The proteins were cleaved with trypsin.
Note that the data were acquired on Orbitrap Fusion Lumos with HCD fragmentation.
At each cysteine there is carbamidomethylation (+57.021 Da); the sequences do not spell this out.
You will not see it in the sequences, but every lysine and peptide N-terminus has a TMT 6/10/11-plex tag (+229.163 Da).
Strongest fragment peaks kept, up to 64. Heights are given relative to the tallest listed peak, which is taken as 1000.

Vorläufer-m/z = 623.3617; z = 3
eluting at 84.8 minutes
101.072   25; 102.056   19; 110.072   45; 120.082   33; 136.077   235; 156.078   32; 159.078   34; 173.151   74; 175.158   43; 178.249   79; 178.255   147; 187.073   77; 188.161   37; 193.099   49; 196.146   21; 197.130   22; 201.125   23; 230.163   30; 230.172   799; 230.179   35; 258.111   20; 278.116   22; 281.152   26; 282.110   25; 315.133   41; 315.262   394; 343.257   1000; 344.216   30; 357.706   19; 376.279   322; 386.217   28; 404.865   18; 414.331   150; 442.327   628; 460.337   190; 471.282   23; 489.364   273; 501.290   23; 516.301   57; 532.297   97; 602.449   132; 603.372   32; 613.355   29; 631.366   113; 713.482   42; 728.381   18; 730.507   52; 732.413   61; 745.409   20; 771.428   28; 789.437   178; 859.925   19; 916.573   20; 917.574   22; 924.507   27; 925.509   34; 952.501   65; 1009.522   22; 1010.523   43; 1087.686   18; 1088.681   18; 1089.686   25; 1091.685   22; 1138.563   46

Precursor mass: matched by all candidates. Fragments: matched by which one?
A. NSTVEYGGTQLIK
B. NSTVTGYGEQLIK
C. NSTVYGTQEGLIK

B.

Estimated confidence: high, 99%
Peaks accounted for: 101.072 -> imm. Q; 102.056 -> imm. E; 136.077 -> imm. Y; 230.172 -> tag ion; 278.116 -> int. GYG; 315.133 -> int. GEQ; 344.216 -> b1; 376.279 -> y1; 489.364 -> y2; 532.297 -> b3; 602.449 -> y3; 603.372 -> a4; 613.355 -> b4-H2O; 631.366 -> b4; 713.482 -> y4-NH3; 730.507 -> y4; 732.413 -> b5; 771.428 -> b6-H2O; 789.437 -> b6; 916.573 -> y6; 917.574 -> y6 isotope; 924.507 -> a7; 952.501 -> b7; 1009.522 -> b8; 1138.563 -> b9